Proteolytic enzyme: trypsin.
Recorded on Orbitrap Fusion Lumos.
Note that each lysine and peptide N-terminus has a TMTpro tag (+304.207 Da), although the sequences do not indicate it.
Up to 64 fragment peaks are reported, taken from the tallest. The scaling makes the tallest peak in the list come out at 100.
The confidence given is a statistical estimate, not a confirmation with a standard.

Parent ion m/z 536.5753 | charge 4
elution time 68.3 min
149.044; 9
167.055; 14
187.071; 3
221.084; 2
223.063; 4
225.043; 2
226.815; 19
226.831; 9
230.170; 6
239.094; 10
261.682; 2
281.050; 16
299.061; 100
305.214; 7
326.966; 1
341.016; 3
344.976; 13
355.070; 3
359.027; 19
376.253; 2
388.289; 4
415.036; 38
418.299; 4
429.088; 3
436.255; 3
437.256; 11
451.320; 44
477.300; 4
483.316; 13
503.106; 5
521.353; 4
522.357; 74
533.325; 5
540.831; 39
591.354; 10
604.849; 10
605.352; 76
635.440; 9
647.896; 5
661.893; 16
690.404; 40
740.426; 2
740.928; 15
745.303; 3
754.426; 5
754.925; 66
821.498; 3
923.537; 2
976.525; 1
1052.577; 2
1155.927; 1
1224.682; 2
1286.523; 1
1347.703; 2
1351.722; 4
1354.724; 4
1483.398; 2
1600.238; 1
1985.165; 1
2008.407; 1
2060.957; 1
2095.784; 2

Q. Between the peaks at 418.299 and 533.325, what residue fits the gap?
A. The gap amounts to 115.026; the matching residue is aspartate (D) at residue mass 115.027.

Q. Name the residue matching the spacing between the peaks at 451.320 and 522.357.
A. A residue mass of 71.037, that of alanine (A), matches the observed gap of 71.037.

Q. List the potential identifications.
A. LDKDELGEIAK
Reliability: very high
Also possible: none in contention

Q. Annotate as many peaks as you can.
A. 187.071 = internal GE, 261.682 = y2^2+, 305.214 = whole tag, 418.299 = b1, 451.320 = y1, 483.316 = b3^2+, 522.357 = y2, 533.325 = b2, 540.831 = b4^2+, 605.352 = b5^2+, 635.440 = y3, 661.893 = b6^2+, 690.404 = b7^2+, 754.925 = b8^2+, 821.498 = y5

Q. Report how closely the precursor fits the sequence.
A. Against the calculated m/z of 536.5752, the error is +0.2 ppm.

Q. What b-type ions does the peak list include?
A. b1, b2, b3, b4, b5, b6, b7 and b8.